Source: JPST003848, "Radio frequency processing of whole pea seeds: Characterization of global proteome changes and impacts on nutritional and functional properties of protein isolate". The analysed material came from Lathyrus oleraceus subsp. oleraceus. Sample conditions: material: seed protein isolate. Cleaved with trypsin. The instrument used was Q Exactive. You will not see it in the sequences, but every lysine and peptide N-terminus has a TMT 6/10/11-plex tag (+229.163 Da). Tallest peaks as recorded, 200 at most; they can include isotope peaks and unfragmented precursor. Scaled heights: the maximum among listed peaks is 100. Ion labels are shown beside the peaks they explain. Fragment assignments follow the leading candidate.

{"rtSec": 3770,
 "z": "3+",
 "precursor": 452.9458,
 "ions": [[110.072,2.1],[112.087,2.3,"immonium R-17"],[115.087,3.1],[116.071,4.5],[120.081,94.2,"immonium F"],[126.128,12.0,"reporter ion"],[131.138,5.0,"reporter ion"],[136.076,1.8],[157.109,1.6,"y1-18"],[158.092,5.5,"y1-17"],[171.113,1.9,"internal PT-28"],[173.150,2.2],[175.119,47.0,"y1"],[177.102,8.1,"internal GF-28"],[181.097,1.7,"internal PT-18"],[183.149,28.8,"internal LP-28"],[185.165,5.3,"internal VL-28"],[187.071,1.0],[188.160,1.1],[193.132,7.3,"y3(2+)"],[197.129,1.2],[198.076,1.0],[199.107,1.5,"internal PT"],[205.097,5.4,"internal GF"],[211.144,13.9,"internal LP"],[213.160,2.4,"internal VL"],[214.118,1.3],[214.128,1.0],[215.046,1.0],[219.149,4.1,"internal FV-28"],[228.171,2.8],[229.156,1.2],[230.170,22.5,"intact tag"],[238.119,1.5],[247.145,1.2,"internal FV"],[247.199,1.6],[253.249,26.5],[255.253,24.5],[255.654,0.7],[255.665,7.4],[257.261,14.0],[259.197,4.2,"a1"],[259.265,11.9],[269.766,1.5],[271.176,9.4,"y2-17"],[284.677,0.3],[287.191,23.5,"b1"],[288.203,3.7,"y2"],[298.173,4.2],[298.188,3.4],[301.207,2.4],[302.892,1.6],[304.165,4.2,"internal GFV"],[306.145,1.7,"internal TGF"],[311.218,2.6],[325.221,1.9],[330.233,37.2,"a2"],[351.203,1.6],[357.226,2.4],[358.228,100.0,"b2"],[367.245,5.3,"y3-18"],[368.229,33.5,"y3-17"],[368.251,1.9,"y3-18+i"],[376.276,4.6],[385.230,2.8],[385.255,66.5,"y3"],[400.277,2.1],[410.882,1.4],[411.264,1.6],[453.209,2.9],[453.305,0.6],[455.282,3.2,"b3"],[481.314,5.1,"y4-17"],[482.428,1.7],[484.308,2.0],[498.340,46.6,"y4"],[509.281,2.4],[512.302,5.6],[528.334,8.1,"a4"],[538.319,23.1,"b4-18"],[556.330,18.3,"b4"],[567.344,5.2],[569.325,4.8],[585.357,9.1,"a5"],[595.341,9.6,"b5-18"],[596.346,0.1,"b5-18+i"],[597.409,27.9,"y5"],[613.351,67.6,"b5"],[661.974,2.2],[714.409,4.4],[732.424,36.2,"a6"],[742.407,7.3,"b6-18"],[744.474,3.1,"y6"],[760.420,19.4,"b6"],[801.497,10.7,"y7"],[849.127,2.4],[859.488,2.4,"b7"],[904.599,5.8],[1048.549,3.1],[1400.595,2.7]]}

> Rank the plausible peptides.
GAPTGFVLPIR, 0.99

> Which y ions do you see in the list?
y1, y2, y3, y4, y5, y6 and y7.

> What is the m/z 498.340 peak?
m/z 498.340, ion y4, the last 4 residues (LPIR), charge 1+.

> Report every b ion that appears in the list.
b1, b2, b3, b4, b5, b6 and b7.